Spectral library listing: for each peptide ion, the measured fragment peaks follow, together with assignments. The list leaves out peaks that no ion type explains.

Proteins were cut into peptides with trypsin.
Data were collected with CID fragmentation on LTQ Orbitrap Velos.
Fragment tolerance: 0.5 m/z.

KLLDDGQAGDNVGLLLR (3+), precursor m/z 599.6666
(288.23 47) [y2]
(401.25 135) [y3]
(470.36 68) [b4]
(514.39 137) [y4]
(555.52 101) [b11-H2O++]
(557.42 39) [a5]
(564.44 221) [b11++]
(571.44 999) [y5]
(572.40 247) [y5 M+1]
(578.41 41) [y11++]
(585.41 66) [b5]
(613.98 676) [b12++]
(642.41 94) [b6 or b13++]
(670.51 85) [y6]
(755.59 124) [b15++]
(770.50 74) [b7]
(784.50 150) [y7]
(785.51 43) [y7 M+1]
(812.15 90) [b16++]
(841.49 49) [b8]
P(correct): 99%